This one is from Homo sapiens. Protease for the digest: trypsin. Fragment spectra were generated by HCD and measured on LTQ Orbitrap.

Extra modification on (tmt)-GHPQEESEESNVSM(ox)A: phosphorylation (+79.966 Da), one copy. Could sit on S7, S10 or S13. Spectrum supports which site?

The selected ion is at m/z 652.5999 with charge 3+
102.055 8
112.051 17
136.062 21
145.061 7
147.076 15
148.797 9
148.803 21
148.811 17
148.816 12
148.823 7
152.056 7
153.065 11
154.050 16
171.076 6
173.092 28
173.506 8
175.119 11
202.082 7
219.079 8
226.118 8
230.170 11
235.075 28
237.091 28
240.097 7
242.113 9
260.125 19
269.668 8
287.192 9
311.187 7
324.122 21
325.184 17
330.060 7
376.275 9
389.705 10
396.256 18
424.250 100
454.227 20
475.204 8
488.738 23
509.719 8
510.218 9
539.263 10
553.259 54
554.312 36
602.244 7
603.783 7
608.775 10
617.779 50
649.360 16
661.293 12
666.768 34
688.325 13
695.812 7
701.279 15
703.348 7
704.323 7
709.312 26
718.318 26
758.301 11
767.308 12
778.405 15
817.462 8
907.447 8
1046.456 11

On the basis of b8 2+ at 602.244 and b9 2+ at 666.768, the site that fits is S7, not S10. The ions y3 at 324.122, b9 2+ at 666.768 and b11 2+ at 767.308 fit S7 and not S13. The location is S7: (tmt)-GHPQEES(ph)EESNVSM(ox)A.

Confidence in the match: confident
Assigned peaks: 424.250 is b2, 553.259 is b8-H3PO4 2+, 617.779 is b9-H3PO4 2+, 666.768 is b9 2+, 235.075 is internal SM(ox), 173.092 is y2-CH4SO, 237.091 is y2, 718.318 is b11-H3PO4 2+, 488.738 is b7-H3PO4 2+, 324.122 is y3, 454.227 is b6 2+, 260.125 is y3-CH4SO, 396.256 is a2, 325.184 is b4 2+, 649.360 is b4, 701.279 is b10-H2O 2+, 778.405 is b5, 767.308 is b11 2+, 661.293 is b10-H3PO4 2+, 230.170 is whole tag, 758.301 is b11-H2O 2+, 389.705 is b5 2+, 287.192 is b1, 907.447 is b6, 226.118 is internal PQ, 102.055 is imm. E, 219.079 is y2-H2O, 202.082 is internal SN, 602.244 is b8 2+